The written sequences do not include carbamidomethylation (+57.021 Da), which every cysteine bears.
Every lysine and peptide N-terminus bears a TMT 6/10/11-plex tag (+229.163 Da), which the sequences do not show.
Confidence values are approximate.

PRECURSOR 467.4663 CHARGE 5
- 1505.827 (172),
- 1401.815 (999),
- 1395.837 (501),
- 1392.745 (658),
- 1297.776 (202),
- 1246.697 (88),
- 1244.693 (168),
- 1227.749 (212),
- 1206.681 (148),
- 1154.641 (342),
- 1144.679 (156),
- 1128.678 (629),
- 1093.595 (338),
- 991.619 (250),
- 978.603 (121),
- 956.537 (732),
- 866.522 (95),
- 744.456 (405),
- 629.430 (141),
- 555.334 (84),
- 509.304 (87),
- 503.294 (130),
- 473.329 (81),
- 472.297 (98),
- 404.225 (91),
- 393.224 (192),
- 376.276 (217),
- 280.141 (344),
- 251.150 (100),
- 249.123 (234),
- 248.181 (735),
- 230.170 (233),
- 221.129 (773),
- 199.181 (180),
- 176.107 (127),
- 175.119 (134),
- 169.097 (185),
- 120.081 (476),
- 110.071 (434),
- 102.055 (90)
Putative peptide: none found
Neutral mass: 2332.295 Da

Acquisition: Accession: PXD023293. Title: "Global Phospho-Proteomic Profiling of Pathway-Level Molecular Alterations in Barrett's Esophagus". Sample source (organism): Homo sapiens. Recorded for this sample: material: esophageal biopsy; multiplexed: Barrett's esophagus, paired adjacent normal and non-Barrett's control biopsies. enzyme=trypsin. Acquired on Q Exactive HF-X. Peaks come from MaxQuant's processed lists, in which most multiply charged fragments are given as 1+.